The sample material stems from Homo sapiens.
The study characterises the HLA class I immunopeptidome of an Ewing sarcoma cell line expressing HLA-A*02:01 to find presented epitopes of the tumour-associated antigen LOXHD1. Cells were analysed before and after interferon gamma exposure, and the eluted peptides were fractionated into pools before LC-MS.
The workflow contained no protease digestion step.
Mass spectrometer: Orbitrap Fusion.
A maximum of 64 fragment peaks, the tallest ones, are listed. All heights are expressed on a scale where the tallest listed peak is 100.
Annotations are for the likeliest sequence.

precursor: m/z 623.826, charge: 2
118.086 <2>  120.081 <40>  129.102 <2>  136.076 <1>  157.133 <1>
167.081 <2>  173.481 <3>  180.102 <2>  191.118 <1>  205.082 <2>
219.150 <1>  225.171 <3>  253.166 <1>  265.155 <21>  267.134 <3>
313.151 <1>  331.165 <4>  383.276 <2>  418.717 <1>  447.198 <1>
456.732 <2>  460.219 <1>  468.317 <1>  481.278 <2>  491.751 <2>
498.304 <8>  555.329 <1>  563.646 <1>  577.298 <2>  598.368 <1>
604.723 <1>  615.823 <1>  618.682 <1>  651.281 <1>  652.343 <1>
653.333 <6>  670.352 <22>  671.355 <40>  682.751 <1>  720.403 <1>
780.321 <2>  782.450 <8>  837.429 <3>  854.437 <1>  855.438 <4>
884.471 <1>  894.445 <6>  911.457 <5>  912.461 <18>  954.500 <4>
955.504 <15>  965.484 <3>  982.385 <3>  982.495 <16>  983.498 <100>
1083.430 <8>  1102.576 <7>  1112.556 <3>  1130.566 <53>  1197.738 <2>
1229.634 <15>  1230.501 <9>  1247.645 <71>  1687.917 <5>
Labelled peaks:
118.086	y1
265.155	y2
577.298	y6
383.276	b3
498.304	b4
555.329	b5
670.352	b6
854.437	b8
911.457	b9
982.495	b10
491.751	b10 2+
253.166	b2-NH3
481.278	b4-NH3
652.343	b6-H2O
418.717	b8-H2O 2+
954.500	a10
313.151	int. PSGA
460.219	int. PSGAF
120.081	F immonium
Best match: RILDGDPSGAFV (confident)
Modified residues: none
Source protein: Protocadherin-16 (DCHS1, Q96JQ0)
Location: 1788-1799
Taxon: Homo sapiens
Probable co-eluting peptide: IM[Oxidation]QDFESDTF (2+, m/z 624.76): y2 267.134, b5 651.281, b6 780.321, b8 982.385, b9 1083.430